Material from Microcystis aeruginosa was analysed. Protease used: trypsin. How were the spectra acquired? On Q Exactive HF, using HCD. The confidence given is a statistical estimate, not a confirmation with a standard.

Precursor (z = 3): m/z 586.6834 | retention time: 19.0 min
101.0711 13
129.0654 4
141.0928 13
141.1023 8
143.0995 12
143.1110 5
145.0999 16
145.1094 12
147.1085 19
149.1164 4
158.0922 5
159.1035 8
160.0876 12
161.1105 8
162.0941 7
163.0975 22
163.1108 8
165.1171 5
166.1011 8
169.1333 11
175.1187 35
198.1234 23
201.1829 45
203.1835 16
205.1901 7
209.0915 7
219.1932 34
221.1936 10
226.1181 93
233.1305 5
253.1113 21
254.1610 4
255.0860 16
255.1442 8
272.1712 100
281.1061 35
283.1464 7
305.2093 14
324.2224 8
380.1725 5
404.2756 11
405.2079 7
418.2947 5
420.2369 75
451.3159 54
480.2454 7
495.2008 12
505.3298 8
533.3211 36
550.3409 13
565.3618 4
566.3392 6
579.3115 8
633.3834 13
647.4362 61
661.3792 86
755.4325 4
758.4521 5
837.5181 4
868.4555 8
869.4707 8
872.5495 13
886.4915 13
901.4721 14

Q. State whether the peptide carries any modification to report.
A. Yes, an iTRAQ 8-plex tag on the N-terminus and an iTRAQ 8-plex tag on K10.

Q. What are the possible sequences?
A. [+304.2054]-DLQPQPQPVK[+304.2054], 98%

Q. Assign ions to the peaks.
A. 451.3159 (y1) | 647.4362 (y3) | 324.2224 (y3^2) | 872.5495 (y5) | 420.2369 (b1) | 533.3211 (b2) | 661.3792 (b3) | 886.4915 (b5) | 869.4707 (b5-NH3) | 505.3298 (a2) | 633.3834 (a3) | 101.0711 (imm Q) | 305.2093 (intact tag)